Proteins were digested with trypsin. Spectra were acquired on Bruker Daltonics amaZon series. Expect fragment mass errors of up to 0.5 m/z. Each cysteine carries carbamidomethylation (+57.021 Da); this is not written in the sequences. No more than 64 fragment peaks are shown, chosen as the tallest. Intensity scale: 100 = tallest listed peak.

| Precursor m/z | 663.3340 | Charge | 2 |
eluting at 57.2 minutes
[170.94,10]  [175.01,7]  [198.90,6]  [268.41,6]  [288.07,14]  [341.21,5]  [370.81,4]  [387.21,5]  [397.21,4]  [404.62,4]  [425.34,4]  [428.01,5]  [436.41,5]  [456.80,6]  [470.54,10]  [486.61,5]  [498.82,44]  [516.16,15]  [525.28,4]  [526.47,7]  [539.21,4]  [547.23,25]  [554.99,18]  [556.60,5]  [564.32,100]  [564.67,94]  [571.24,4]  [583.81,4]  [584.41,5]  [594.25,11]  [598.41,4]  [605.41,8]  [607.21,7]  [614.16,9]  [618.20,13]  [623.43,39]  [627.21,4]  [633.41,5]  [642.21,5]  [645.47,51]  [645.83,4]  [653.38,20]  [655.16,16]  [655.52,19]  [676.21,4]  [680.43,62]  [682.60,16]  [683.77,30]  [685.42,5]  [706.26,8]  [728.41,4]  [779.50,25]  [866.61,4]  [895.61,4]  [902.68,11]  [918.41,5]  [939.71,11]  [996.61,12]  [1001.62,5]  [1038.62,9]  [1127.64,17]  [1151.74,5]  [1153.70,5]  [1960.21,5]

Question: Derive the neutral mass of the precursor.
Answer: Evaluating 2 × (m/z − 1.00728) gives 1324.653 Da.

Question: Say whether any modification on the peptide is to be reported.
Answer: No, there is none to report.

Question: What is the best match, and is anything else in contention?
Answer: VVMGCVGPTHLR
ID confidence: 99%
Other contenders: nothing close

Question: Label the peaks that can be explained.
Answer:
m/z 175.01: y1
m/z 288.07: y2
m/z 387.21: b4
m/z 425.34: y3
m/z 470.54: y8 2+
m/z 498.82: y9 2+
m/z 526.47: y4
m/z 547.23: b5
m/z 564.32: y10 2+
m/z 605.41: y5-H2O
m/z 614.16: y11 2+
m/z 623.43: y5
m/z 680.43: y6
m/z 685.42: b7-H2O
m/z 779.50: y7
m/z 939.71: y8
m/z 996.61: y9
m/z 1038.62: b10
m/z 1127.64: y10
m/z 1151.74: b11

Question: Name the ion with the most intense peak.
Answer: The ion y10 2+ gives the peak at m/z 564.32; it corresponds to the last 10 residues (MGCVGPTHLR), charge 2+.